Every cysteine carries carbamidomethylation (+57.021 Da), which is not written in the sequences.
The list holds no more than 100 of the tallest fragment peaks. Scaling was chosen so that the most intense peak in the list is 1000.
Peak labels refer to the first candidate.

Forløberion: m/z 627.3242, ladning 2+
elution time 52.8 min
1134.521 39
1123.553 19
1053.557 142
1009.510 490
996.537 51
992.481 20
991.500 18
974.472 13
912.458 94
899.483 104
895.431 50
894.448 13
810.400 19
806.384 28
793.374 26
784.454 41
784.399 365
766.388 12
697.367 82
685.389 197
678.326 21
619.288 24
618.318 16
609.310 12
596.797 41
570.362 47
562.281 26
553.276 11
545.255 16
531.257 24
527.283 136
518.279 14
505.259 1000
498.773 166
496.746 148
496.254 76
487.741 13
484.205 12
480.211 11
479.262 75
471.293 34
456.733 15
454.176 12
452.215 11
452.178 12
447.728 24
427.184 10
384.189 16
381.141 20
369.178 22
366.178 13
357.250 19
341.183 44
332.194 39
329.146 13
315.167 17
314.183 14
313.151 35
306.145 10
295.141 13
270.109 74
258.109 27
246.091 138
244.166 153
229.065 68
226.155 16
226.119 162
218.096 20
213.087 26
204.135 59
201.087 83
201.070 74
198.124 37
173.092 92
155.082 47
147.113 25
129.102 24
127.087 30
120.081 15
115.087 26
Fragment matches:
ion	m/z
y1-H2O+	129.10
y1+	147.11
a2+	173.09
b2+	201.09
y2-H2O+	226.16
y2+	244.17
b3+	258.11
GPD internal	270.11
DVN internal	329.15
y3+	357.25
GPDV internal	369.18
PDVD internal	427.18
b5-H2O+	452.18
y4+	471.29
y9++	498.77
y10-H2O++	518.28
y10++	527.28
y5+	570.36
parent-H2O++	618.32
y6+	685.39
y7+	784.45
y8+	899.48
y9+	996.54
y10+	1053.56
Suggested sequence: AEGPDVDVNLPK [99%]
Modified residues: none | Theoretical neutral mass: 1252.6299 Da | Mass error: +3.1 ppm | Intensity explained: 29% | Cleavages seen: 10 of 11 | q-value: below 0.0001 | Measured neutral mass: 1252.634 Da | Order not shown by the fragments: A1-E2
Probable co-eluting peptide: MNPQSAFFQGK (2+, m/z 627.80): y2+ 204.14, b2+ 246.09, y3+ 332.19, y4+ 479.26, y6+ 697.37, y7+ 784.40, y8+ 912.46, y9+ 1009.51, y10+ 1123.55

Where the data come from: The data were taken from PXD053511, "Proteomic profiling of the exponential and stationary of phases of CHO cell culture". Sampled organism(s): Cricetulus griseus. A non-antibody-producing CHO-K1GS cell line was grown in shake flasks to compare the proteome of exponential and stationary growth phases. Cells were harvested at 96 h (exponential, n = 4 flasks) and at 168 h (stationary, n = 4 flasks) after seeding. Experimental condition: strain: CHO-K1GS (non-antibody producing); material: cell pellet; medium: CD FortiCHO with 4 mM L-glutamine; treatment: cycloheximide before harvest; dose: 100 µg/ml for 5 min; time: 96 h (exponential phase). Proteins were proteolysed with trypsin. MS/MS on Orbitrap Eclipse, fragmentation by HCD.